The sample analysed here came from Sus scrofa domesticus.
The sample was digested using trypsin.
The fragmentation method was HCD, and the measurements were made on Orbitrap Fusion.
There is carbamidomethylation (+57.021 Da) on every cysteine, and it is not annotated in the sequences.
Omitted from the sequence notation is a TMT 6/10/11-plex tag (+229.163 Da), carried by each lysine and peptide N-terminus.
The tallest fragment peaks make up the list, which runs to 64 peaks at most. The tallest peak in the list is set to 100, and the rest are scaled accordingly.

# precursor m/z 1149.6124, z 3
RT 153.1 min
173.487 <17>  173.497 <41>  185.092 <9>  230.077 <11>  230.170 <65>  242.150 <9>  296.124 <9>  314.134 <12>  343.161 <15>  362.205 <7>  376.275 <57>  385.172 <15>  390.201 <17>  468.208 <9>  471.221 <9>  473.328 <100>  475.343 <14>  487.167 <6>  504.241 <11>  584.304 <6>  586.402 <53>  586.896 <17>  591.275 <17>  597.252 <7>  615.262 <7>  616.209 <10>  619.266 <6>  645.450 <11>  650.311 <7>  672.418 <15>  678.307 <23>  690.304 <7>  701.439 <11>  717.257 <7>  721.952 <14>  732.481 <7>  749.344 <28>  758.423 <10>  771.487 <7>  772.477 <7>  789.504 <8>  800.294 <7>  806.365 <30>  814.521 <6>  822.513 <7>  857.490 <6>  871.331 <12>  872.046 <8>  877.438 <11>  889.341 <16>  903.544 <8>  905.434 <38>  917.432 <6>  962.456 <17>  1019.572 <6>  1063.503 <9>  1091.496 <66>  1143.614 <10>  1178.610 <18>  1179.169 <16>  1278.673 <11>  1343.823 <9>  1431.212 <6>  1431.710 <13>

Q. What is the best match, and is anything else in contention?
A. CSNSAGVGEPSEATEVTVVGDKLDIPK
Probability correct: 0.99

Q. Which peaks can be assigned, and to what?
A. 376.28 = y1, 473.33 = y2, 701.44 = y4, 814.52 = y5, 1343.82 = y8, 672.42 = y8++, 721.95 = y9++, 771.49 = y10++, 390.20 = b1, 591.28 = b3, 678.31 = b4, 749.34 = b5, 806.37 = b6, 905.43 = b7, 962.46 = b8, 1091.50 = b9, 1431.21 = b24++, 362.21 = a1, 650.31 = a4, 877.44 = a7, 1063.50 = a9, 1143.61 = parent-H2O+++, 185.09 = internal-PS, 296.12 = internal-EPS-H2O, 314.13 = internal-EPS, 343.16 = internal-GVGE, 385.17 = internal-PSEA, 615.26 = internal-PSEATE, 230.17 = tag ion, 1431.71 = b24++ 13C